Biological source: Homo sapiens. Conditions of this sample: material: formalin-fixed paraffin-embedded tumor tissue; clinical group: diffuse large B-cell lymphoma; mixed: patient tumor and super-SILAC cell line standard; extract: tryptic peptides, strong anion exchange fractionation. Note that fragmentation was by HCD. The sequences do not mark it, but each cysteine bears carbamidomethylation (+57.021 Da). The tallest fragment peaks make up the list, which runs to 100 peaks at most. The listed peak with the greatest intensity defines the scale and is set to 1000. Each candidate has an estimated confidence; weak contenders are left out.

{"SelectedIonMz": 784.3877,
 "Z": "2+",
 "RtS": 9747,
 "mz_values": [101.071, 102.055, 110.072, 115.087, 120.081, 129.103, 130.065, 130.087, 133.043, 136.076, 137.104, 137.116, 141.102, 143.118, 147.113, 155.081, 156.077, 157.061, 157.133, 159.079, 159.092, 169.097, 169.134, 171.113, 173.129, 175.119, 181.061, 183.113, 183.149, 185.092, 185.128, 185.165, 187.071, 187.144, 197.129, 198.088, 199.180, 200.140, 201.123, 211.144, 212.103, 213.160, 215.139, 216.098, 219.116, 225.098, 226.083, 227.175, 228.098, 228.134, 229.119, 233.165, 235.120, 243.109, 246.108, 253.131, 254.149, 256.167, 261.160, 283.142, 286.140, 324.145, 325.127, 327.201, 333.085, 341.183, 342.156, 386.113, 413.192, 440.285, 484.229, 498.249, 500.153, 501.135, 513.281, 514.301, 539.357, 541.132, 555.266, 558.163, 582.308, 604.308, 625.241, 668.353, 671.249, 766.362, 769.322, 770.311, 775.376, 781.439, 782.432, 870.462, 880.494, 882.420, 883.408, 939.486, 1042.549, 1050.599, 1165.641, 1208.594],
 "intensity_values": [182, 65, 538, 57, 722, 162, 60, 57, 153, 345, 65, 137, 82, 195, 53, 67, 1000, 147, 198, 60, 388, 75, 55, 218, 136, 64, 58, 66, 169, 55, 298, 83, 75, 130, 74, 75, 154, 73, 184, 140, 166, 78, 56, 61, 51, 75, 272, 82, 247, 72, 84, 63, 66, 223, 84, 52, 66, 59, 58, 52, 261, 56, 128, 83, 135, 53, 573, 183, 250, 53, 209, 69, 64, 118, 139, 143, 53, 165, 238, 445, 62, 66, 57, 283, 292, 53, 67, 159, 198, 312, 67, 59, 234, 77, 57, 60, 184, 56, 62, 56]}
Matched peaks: 156.077 -> y1; 342.156 -> y2; 110.072 -> H immonium; 558.163 -> b5-NH3; 159.092 -> W immonium; 781.439 -> y7; 185.128 -> int LA; 671.249 -> b6-NH3; 668.353 -> y6; 226.083 -> b2-NH3; 286.140 -> int DGL; 413.192 -> y3; 555.266 -> y5; 880.494 -> y8; 243.109 -> b2; 171.113 -> int GL; 484.229 -> y4; 775.376 -> p-H2O++; 157.133 -> int LA-CO; 143.118 -> int GL-CO; 386.113 -> b3-NH3; 101.071 -> a1; 770.311 -> b7-NH3; 199.180 -> int IL-CO; 133.043 -> C(cam) immonium; 333.085 -> int CDG; 501.135 -> b4-NH3; 185.165 -> int LV-CO; 327.201 -> int LAAA; 227.175 -> int IL; 213.160 -> int LV; 882.420 -> b8-H2O; 225.098 -> b2-H2O; 769.322 -> b7-H2O; 500.153 -> b4-H2O; 1165.641 -> y11; 256.167 -> int LAA; 883.408 -> b8-NH3; 324.145 -> y2-H2O; 1208.594 -> b12-H2O; 1050.599 -> y10
Peptide: QNCDGLVILAAAWH
Chance of being right: 99%
Competing matches: none close
Calculated monoisotopic mass: 1566.7613 Da
Bonds covered: 11 of 13
Source protein: Nuclear pore complex protein Nup133 (NUP133, Q8WUM0)
Taxon: Homo sapiens